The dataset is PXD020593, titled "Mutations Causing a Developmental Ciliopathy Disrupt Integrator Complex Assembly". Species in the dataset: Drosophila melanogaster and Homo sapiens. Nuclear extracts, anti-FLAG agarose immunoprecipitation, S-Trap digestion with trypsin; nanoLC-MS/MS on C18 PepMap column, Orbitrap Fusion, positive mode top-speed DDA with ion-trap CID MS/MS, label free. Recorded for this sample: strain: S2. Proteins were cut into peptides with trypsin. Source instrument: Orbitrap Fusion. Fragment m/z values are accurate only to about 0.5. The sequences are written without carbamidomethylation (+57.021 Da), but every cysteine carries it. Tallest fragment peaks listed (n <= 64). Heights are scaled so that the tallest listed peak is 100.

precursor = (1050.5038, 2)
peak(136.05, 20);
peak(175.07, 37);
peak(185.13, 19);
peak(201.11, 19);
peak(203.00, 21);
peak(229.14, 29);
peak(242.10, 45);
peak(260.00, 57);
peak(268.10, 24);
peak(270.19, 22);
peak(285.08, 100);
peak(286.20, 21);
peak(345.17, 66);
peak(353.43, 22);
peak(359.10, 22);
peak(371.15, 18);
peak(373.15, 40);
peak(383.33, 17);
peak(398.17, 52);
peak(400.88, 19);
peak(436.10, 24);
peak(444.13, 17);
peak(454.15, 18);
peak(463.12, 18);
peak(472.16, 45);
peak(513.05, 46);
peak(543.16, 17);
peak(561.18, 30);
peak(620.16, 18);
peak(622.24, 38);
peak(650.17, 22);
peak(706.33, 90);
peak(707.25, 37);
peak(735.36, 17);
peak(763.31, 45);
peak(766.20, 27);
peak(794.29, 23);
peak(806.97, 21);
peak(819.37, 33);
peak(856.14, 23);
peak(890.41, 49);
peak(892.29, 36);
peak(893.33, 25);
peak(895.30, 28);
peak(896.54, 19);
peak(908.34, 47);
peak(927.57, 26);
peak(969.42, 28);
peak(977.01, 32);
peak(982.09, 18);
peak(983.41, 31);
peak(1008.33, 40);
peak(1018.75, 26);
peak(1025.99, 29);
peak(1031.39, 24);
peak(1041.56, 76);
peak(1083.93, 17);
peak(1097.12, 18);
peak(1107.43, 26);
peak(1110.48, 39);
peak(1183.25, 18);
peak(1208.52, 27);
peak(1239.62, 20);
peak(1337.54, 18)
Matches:
- FHIDHLETVIETAMAGCR (prob. 99%)
Mods: only the fixed ones; Mass error: +0.1 ppm; Share of listed intensity explained: 41%; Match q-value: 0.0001; Protein's organism: Drosophila melanogaster
Labelled peaks:
peak(136.05, 20) (?);
peak(175.07, 37) (y1);
peak(185.13, 19) (?);
peak(201.11, 19) (?);
peak(203.00, 21) (?);
peak(229.14, 29) (?);
peak(242.10, 45) (?);
peak(260.00, 57) (?);
peak(268.10, 24) (?);
peak(270.19, 22) (?);
peak(285.08, 100) (b2);
peak(286.20, 21) (?);
peak(345.17, 66) (?);
peak(353.43, 22) (?);
peak(359.10, 22) (?);
peak(371.15, 18) (?);
peak(373.15, 40) (?);
peak(383.33, 17) (?);
peak(398.17, 52) (b3);
peak(400.88, 19) (?);
peak(436.10, 24) (?);
peak(444.13, 17) (?);
peak(454.15, 18) (?);
peak(463.12, 18) (y4);
peak(472.16, 45) (?);
peak(513.05, 46) (b4);
peak(543.16, 17) (?);
peak(561.18, 30) (?);
peak(620.16, 18) (?);
peak(622.24, 38) (a5);
peak(650.17, 22) (b5);
peak(706.33, 90) (?);
peak(707.25, 37) (?);
peak(735.36, 17) (a6);
peak(763.31, 45) (b6);
peak(766.20, 27) (y7);
peak(794.29, 23) (y14 2+);
peak(806.97, 21) (?);
peak(819.37, 33) (b14 2+);
peak(856.14, 23) (?);
peak(890.41, 49) (?);
peak(892.29, 36) (b7);
peak(893.33, 25) (b7 iso1);
peak(895.30, 28) (y8);
peak(896.54, 19) (?);
peak(908.34, 47) (y16 2+);
peak(927.57, 26) (?);
peak(969.42, 28) (?);
peak(977.01, 32) (y17 2+);
peak(982.09, 18) (?);
peak(983.41, 31) (?);
peak(1008.33, 40) (y9);
peak(1018.75, 26) (?);
peak(1025.99, 29) (?);
peak(1031.39, 24) (?);
peak(1041.56, 76) (p-H2O 2+);
peak(1083.93, 17) (?);
peak(1097.12, 18) (?);
peak(1107.43, 26) (y10);
peak(1110.48, 39) (?);
peak(1183.25, 18) (?);
peak(1208.52, 27) (y11);
peak(1239.62, 20) (?);
peak(1337.54, 18) (y12)